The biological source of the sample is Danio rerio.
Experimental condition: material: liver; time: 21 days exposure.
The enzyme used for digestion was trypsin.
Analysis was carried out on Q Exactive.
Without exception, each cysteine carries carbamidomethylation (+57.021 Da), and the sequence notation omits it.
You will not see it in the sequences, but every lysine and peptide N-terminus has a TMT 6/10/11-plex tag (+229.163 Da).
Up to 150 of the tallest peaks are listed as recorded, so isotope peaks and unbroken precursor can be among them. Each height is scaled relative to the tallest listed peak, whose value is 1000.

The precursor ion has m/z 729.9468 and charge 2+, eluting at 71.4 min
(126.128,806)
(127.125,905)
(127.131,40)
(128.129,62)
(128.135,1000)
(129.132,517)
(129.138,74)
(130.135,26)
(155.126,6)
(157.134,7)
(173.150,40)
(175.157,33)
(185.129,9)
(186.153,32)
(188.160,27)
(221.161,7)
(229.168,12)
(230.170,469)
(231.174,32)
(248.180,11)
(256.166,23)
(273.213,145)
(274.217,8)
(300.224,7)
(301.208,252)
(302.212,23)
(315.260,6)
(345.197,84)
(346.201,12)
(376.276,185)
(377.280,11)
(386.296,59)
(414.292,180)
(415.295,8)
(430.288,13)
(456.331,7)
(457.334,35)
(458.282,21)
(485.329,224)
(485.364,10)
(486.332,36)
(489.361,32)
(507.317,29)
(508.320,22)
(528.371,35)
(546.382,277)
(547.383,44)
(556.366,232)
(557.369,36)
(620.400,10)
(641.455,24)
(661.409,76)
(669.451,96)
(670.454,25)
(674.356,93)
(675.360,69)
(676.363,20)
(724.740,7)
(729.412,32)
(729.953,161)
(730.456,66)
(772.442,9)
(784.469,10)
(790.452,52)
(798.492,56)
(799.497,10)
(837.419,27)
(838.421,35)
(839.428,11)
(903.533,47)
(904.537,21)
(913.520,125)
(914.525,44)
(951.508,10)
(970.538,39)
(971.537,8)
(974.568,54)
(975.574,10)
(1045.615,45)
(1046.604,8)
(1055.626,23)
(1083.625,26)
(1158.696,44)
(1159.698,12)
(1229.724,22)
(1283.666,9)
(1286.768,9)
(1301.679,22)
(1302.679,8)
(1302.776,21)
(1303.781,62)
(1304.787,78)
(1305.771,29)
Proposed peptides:
* ALAALEDGLK 0.99
Molecular formula: C60[13C]8H117N13[15N]2O19; Calculated monoisotopic mass: 1457.8859 Da; Precursor error: -4.7 ppm; Bonds covered: 9 of 9; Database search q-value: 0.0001; Protein's organism: Danio rerio; Residues the ladder does not order: none
Marked peaks: 126.128 reporter ion; 127.125 reporter ion; 127.131 reporter ion; 128.129 reporter ion; 128.135 reporter ion; 129.132 reporter ion; 129.138 reporter ion; 130.135 reporter ion; 157.134 LA-CO internal; 185.129 LA internal; 230.170 whole tag; 231.174 whole tag M+1; 256.166 LAA internal; 273.213 a1; 274.217 a1 M+1; 301.208 b1; 302.212 b1 M+1; 376.276 y1; 377.280 y1 M+1; 386.296 a2; 414.292 b2; 415.295 b2 M+1; 457.334 a3; 485.329 b3; 486.332 b3 M+1; 489.361 y2; 528.371 y3-H2O; 546.382 y3; 547.383 y3 M+1; 556.366 b4; 557.369 b4 M+1; 641.455 a5; 661.409 y4; 669.451 b5; 670.454 b5 M+1; 729.953 precursor²⁺; 730.456 precursor²⁺ M+1; 772.442 y5-H2O; 790.452 y5; 798.492 b6; 799.497 b6 M+1; 903.533 y6; 904.537 y6 M+1; 913.520 b7; 914.525 b7 M+1; 970.538 b8; 971.537 b8 M+1; 974.568 y7; 975.574 y7 M+1; 1045.615 y8; 1055.626 a9; 1083.625 b9; 1158.696 y9; 1159.698 y9 M+1